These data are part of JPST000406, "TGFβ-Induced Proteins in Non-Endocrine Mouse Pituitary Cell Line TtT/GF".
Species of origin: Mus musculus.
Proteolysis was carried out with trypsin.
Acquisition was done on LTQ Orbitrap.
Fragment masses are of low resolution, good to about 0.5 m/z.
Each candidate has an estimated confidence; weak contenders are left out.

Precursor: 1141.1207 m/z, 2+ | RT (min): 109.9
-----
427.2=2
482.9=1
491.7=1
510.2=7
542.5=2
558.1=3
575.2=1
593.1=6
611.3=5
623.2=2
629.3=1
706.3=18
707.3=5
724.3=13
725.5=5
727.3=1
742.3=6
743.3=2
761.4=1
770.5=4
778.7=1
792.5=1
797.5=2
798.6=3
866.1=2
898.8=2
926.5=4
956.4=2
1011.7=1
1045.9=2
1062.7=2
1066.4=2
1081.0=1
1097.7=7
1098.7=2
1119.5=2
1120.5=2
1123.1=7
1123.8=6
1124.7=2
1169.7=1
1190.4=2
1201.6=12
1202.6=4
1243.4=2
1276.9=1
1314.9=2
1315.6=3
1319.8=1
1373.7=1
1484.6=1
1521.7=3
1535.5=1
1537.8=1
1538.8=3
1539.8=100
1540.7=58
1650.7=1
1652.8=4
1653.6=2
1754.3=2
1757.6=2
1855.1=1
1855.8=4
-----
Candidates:
1) SLLLTTIPQIGSMEWSETLR(+6.02), 0.99
Chemical formula: C95[13C]6H167N25O32S | Monoisotopic mass: 2280.2131 Da | Cleavages seen: 5 of 19 | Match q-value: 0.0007 | Taxon: Mus musculus | Neutral mass: 2280.227 Da | Order not shown by the fragments: L2-I7, P8-I10, G11-M13, W15-R20
Assignments:
1539.8 → y13
1540.7 → y13+i
724.3 → b7-18
1201.6 → y10
1097.7 → y19^2
510.2 → b5-18
742.3 → b7
1202.6 → y10+i
926.5 → y7
770.5 → y13^2
1521.7 → y13-18
797.5 → y6
1120.5 → b11-17
1062.7 → b10-18
743.3 → b7+i